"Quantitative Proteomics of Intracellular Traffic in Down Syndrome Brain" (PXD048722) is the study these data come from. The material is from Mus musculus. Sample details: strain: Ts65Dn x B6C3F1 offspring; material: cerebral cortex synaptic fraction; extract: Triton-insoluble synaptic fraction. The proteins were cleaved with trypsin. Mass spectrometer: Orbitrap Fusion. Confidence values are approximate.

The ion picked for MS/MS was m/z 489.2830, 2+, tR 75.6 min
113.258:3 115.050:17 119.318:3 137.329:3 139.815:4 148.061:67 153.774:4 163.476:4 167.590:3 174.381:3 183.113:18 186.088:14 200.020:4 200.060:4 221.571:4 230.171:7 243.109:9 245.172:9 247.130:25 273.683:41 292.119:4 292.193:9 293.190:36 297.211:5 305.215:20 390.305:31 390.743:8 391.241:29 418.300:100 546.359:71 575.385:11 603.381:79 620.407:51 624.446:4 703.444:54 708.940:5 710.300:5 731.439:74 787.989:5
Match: (+304.21)-LAGGQVE [fairly high, 95%]
Modified residues: a TMTpro tag on the N-terminus | Theoretical neutral mass: 976.5514 Da | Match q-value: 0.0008 | From protein: Alpha-endosulfine (Ensa, P60840) | Neutral mass: 976.551 Da | Order taken from the database: A2-G3
Ions assigned: 115.050 int(GG); 148.061 y1; 186.088 int(GQ); 243.109 int(GGQ); 247.130 y2; 305.215 whole tag; 390.305 a1; 418.300 b1; 546.359 b3; 575.385 a4; 603.381 b4; 703.444 a5; 731.439 b5